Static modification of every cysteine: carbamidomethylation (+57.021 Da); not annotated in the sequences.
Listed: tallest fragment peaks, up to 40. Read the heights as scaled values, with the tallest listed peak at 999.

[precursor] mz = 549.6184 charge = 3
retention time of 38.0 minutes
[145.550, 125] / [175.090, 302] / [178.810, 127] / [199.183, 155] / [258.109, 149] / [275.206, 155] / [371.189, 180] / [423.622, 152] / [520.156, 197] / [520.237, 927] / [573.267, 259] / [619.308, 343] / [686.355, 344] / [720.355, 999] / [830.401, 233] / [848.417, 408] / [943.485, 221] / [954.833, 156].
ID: AMEQLILQTVSEER
Probability correct: 90%
Runners-up: none
Calculated monoisotopic mass: 1645.8345 Da
Precursor mass error: -0.7 ppm
Matched intensity: 77%
Bonds covered: 6 of 13
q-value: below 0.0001
From protein: Acetophenone carboxylase delta subunit (apc4, A0A0D8FXP2)
Position in protein: 230-243
Organism: Ferrimicrobium acidiphilum
Neutral mass: 1645.833 Da
Assigned peaks: 520.237 [y4]; 619.308 [y5]; 720.355 [y6]; 848.417 [y7]; 573.267 [b5]; 686.355 [b6]; 830.401 [y7-H2O]; 943.485 [y8-H2O]; 175.090 [a2]; 258.109 [internal EQ]

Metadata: The sample was prepared from Ferrimicrobium acidiphilum DSM 19497. Conditions of this sample: strain: DSM 19497; material: cells. Protease: trypsin. For these measurements the instrument was Orbitrap Fusion and fragmentation was done by HCD.